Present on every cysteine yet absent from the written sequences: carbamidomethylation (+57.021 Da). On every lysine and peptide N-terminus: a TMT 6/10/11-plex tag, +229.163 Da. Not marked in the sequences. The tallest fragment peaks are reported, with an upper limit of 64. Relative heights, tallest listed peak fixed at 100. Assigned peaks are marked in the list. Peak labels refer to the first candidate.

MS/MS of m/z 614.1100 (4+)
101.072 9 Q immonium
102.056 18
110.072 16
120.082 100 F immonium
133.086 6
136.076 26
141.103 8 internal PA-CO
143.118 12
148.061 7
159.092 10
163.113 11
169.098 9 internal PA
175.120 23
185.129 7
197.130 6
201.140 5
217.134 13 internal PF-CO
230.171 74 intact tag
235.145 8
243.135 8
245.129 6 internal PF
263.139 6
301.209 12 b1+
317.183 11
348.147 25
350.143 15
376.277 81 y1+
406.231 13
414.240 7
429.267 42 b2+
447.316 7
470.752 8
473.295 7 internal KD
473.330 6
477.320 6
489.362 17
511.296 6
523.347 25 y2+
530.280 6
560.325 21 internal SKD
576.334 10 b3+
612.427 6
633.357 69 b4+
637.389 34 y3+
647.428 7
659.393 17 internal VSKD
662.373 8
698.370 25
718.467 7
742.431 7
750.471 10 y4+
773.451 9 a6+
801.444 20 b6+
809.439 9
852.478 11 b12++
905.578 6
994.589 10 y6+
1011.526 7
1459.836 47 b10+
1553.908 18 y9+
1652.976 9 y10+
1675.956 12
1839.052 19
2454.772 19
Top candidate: AQFGPAVSKDPFLNFK (very strong, 99%)
PTMs: only the fixed ones
Precursor error: +0.9 ppm
Explained intensity: 61%
Cleavages seen: 11 of 15
From protein: Sulfur oxidation protein (SoxZ) (soxZ, Q0K5U5)
Position in protein: 59-74
Neutral mass: 2452.411 Da

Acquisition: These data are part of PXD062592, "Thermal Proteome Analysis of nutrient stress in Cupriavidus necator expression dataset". Biological source: Cupriavidus necator H16. Experimental condition: strain: H16; material: cells. Digestion of the proteins employed trypsin. The instrument used was Q Exactive. Note that fragments of known charge are reported as if singly charged.